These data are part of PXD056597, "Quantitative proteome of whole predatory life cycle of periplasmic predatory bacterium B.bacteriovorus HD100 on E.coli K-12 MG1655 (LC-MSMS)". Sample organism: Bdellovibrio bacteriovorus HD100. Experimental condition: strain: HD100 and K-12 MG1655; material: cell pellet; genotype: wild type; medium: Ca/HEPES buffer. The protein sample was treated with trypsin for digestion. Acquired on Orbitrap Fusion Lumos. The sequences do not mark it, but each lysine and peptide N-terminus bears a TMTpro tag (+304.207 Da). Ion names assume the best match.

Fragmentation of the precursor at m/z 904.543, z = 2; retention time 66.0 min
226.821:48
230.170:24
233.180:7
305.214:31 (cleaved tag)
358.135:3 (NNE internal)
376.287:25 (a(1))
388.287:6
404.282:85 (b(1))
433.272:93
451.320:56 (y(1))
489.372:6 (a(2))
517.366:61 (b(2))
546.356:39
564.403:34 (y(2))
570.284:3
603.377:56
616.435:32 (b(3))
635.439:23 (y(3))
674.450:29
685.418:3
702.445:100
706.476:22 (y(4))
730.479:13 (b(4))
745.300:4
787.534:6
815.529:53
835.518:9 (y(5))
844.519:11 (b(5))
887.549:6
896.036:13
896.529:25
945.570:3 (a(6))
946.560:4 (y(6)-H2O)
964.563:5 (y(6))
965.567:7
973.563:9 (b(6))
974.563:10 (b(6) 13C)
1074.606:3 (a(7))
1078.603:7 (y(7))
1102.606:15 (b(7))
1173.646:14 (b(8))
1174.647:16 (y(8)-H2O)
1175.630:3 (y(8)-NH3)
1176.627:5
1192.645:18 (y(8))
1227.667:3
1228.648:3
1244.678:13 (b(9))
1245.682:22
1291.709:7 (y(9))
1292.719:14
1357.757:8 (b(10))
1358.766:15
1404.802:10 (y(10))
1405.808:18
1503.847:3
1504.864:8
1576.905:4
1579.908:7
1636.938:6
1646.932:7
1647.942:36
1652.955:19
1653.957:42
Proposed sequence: VLVNNEEAALK 99%
Modifications: only the fixed ones
Molecular formula: C68[13C]14H140N16[15N]4O24
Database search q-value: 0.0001
Protein match: Uncharacterized protein (Bd2436, Q6MKF8)
Taxon: Bdellovibrio bacteriovorus
Precursor neutral mass: 1807.071 Da
Stretches of unproven order: none